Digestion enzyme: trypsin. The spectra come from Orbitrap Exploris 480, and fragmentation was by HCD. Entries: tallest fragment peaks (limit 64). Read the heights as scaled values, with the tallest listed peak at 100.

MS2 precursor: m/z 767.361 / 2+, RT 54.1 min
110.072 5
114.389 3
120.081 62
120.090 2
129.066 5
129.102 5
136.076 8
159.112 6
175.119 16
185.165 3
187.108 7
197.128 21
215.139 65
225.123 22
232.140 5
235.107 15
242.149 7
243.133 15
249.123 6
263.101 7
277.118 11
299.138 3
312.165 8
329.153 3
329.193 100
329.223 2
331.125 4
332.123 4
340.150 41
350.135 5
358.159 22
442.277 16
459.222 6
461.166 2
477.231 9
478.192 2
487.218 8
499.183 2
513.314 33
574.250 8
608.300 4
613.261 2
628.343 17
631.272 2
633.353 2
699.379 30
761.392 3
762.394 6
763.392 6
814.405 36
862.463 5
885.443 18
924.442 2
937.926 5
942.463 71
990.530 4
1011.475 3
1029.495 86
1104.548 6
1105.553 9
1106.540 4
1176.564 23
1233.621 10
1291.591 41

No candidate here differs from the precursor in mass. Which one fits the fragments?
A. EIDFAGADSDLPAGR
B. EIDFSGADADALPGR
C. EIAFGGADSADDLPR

Choose B, EIDFSGADADALPGR. b and y ions matched in the spectrum: 9 for A, 15 for B and 3 for C.

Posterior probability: 0.99
Identified fragments: {"175.119": "y1", "232.140": "y2", "329.193": "y3", "442.277": "y4", "513.314": "y5", "628.343": "y6", "699.379": "y7", "814.405": "y8", "885.443": "y9", "942.463": "y10", "1029.495": "y11", "1176.564": "y12", "1291.591": "y13", "243.133": "b2", "358.159": "b3", "312.165": "y3-NH3", "1011.475": "y11-H2O", "225.123": "b2-H2O", "340.150": "b3-H2O", "487.218": "b4-H2O", "574.250": "b5-H2O", "631.272": "b6-H2O", "215.139": "a2", "129.066": "int. GA", "235.107": "int. FS", "263.101": "int. DF", "331.125": "int. SGAD", "332.123": "int. DFS-H2O", "350.135": "int. DFS", "120.081": "F immonium"}